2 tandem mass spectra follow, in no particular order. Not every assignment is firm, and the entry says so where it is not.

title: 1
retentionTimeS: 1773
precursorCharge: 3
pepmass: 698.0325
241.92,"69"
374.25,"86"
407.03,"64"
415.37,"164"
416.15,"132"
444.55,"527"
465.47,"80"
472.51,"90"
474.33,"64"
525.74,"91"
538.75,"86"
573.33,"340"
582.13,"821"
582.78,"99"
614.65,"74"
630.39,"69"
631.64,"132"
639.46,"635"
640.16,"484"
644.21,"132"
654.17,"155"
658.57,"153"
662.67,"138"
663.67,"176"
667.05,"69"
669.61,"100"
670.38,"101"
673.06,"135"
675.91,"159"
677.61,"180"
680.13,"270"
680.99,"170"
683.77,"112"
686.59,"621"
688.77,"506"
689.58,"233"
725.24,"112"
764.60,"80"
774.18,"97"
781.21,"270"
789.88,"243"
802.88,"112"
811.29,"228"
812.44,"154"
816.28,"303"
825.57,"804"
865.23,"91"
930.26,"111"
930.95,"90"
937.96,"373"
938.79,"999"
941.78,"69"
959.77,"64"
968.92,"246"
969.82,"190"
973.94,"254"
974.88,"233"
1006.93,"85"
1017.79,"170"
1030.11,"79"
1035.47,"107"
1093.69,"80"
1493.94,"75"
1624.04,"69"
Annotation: no ion series assigned
Top hit: no peptide assigned

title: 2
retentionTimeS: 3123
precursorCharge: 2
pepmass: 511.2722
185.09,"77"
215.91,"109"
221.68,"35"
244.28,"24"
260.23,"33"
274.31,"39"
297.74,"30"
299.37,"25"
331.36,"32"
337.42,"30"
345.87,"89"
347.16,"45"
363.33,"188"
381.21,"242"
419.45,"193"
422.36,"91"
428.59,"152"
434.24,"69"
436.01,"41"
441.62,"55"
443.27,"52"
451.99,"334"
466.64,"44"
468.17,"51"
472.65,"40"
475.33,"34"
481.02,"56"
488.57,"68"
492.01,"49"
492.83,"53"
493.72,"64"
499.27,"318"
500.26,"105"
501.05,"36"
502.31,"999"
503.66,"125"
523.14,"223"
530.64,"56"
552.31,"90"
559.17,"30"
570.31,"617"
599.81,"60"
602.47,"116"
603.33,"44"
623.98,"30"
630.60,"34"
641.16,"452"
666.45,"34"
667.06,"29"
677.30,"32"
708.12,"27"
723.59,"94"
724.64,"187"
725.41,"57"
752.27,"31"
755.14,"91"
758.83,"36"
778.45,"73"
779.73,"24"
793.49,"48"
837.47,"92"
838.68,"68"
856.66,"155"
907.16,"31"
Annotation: y(3) +NTF = 381.21; y(4) +A = 451.99; y(5) +A = 523.14; y(7) +SL = 723.59; b(5) = 499.27; b(6) +A = 570.31; b(7) +A = 641.16; b(9) +NT = 856.66; y(4)-H2O = 434.24; b(6)-H2O = 552.31; precursor-H2O(2+) = 502.31; b(5) isotope = 500.26
Top hit: VQASLAANTF
Estimated confidence: 99%
Also possible: none in contention
Modified residues: none | Chemical formula: C45H72N12O15 | Backbone bonds with an ion: 5 of 9 | Species: Homo sapiens

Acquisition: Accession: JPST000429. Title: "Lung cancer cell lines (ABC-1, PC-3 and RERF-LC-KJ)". Species: Homo sapiens. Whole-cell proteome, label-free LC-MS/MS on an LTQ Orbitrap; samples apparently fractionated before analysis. The proteins underwent trypsin digestion. Mass spectrometer LTQ Orbitrap, fragmentation CID. Low-resolution MS/MS; allow 0.5 m/z on fragment masses.